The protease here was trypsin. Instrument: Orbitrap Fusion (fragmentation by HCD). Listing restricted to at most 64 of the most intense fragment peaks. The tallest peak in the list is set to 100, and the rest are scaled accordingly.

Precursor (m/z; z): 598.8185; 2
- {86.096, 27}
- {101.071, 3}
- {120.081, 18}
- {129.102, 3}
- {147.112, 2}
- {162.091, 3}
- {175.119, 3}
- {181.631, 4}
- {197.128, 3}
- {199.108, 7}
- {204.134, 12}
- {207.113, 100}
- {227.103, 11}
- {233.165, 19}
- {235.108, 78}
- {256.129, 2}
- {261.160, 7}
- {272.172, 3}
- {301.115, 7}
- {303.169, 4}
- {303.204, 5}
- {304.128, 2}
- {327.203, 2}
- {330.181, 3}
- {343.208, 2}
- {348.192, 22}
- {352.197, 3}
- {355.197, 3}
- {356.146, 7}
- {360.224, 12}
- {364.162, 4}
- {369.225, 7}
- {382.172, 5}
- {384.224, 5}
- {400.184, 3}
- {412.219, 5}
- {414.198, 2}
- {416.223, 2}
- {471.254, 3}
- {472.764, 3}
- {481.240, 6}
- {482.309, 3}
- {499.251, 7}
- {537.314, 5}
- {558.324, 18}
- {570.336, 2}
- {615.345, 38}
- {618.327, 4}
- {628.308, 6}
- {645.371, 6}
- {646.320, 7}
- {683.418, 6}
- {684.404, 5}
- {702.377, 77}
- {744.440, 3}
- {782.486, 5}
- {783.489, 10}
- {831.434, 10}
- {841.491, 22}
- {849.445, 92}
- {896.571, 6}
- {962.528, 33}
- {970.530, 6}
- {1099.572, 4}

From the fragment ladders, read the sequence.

Precursor m/z 598.8185, charge 2+, neutral mass 1195.622 Da.

Starting from water plus a proton (19.018), the y series reads from the C-terminus:
y1 147.112: +128.094 = K
y2 204.134: +57.022 = G
y3 303.204: +99.070 = V
y4 360.224: +57.020 = G
y6 558.324: +198.100 = perhaps P + T (order unknown)
y7 615.345: +57.021 = G
y8 702.377: +87.032 = S
y9 849.445: +147.068 = F
y10 962.528: +113.083 = L/I
Subtract the last y ion from the whole peptide (MH+): 234.10 = perhaps A + Y, or F + S, or H + P (order unknown)

b ladder (N-terminus first), start = proton (1.007):
b2 235.108: +234.101 = perhaps A + Y, or F + S, or H + P (order unknown)
b3 348.192: +113.084 = L/I

What the steps support is [234.101]LFSG[198.100]GVGK; they leave the rest open. Read L as L or I.

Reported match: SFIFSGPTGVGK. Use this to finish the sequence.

Gap 234.101 -> SF (234.100)
Gap 198.100 -> PT (198.100)
Whole peptide: calculated 1195.624 Da, measured 1195.622.

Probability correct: 0.99
Assignments:
| m/z | ion |
|---|---|
| 86.096 | imm(L/I) |
| 120.081 | imm(F) |
| 129.102 | y1-H2O |
| 147.112 | y1 |
| 199.108 | int. PT |
| 204.134 | y2 |
| 207.113 | a2 |
| 233.165 | int. FI-CO |
| 235.108 | b2 |
| 256.129 | int. GPT |
| 261.160 | int. FI |
| 303.204 | y3 |
| 330.181 | b3-H2O |
| 348.192 | b3 |
| 355.197 | int. PTGV |
| 360.224 | y4 |
| 412.219 | int. PTGVG |
| 416.223 | y9-H2O²⁺ |
| 472.764 | y10-H2O²⁺ |
| 558.324 | y6 |
| 615.345 | y7 |
| 702.377 | y8 |
| 831.434 | y9-H2O |
| 849.445 | y9 |
| 962.528 | y10 |